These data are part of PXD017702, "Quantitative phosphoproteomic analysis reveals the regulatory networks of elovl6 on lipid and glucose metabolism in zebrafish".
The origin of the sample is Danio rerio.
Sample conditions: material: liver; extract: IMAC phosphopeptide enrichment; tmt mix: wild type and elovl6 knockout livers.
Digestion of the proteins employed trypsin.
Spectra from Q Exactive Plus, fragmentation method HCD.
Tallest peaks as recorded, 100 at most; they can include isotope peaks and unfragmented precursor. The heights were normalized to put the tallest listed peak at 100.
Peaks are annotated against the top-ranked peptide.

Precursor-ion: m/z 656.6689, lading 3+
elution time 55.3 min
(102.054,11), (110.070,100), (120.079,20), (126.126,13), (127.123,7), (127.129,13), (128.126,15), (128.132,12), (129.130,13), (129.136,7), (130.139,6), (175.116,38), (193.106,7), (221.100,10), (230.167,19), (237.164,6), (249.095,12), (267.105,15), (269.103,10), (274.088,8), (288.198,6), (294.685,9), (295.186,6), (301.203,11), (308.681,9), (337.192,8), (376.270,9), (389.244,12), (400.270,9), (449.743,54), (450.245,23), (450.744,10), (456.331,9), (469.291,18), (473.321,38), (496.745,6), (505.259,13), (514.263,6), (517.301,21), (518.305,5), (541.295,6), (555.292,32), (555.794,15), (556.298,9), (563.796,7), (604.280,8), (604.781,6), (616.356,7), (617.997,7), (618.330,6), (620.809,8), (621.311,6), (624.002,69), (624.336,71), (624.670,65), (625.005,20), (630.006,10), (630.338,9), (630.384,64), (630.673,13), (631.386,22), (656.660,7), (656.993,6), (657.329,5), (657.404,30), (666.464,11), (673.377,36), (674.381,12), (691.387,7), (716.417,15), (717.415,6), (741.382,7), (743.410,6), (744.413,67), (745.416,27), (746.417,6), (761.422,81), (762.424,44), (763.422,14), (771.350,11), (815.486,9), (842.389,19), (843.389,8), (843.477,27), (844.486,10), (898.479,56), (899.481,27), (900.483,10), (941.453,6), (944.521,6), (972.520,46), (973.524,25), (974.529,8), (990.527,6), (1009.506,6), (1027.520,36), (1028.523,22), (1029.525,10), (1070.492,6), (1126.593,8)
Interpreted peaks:
- 102.05: immonium E
- 110.07: immonium H
- 120.08: immonium F
- 126.13: tag reporter
- 127.12: tag reporter
- 127.13: tag reporter
- 128.13: tag reporter
- 128.13: tag reporter
- 129.13: tag reporter
- 129.14: tag reporter
- 130.14: tag reporter
- 175.12: y1+
- 230.17: cleaved tag
- 249.10: int EH-H2O
- 267.11: int EH
- 269.10: int HM
- 288.20: y2+
- 301.20: b1+
- 389.24: y3+
- 400.27: b2+
- 449.74: y7++
- 450.25: y7++ M+1
- 450.74: y7++ M+2
- 469.29: b3-H3PO4+
- 505.26: y8-H2O++
- 514.26: y8++
- 517.30: y4+
- 518.31: y4+ M+1
- 555.29: b9-H3PO4++
- 555.79: b9-H3PO4++ M+1
- 556.30: b9-H3PO4++ M+2
- 563.80: y9++
- 604.28: b9++
- 604.78: b9++ M+1
- 616.36: b4-H3PO4+
- 620.81: b10-H3PO4++
- 621.31: b10-H3PO4++ M+1
- 624.00: prec-H3PO4+++
- 624.34: prec-H3PO4+++ M+1
- 624.67: prec-H3PO4+++ M+2
- 625.01: prec-H3PO4+++ M+3
- 630.38: y5+
- 631.39: y5+ M+1
- 656.66: prec+++
- 656.99: prec+++ M+1
- 657.33: prec+++ M+2
- 673.38: b5-H3PO4+
- 674.38: b5-H3PO4+ M+1
- 741.38: b12-H3PO4++
- 743.41: y6-H2O+
- 744.41: b6-H3PO4+
- 745.42: b6-H3PO4+ M+1
- 746.42: b6-H3PO4+ M+2
- 761.42: y6+
- 762.42: y6+ M+1
- 763.42: y6+ M+2
- 771.35: b5+
- 842.39: b6+
- 843.39: b6+ M+1
- 843.48: b7-H3PO4+
- 844.49: b7-H3PO4+ M+1
- 898.48: y7+
- 899.48: y7+ M+1
- 900.48: y7+ M+2
- 941.45: b7+
- 972.52: b8-H3PO4+
- 973.52: b8-H3PO4+ M+1
- 974.53: b8-H3PO4+ M+2
- 1009.51: y8-H2O+
- 1027.52: y8+
- 1028.52: y8+ M+1
- 1029.53: y8+ M+2
- 1070.49: b8+
- 1126.59: y9+
Putative peptide: (tmt)-AVS(ph)FGAVEHMLQTLR
How sure: 0.99
Modifications: a TMT 6/10/11-plex tag on the N-terminus and phosphorylation on S3
Theoretical neutral mass: 1966.9903 Da
Source protein: Dystonin isoform X11 (dst, A0AC58H3J0)
Location: 148-162
Organism: Danio rerio
Observed mass: 1966.985 Da
Stretches of unproven order: S3-G5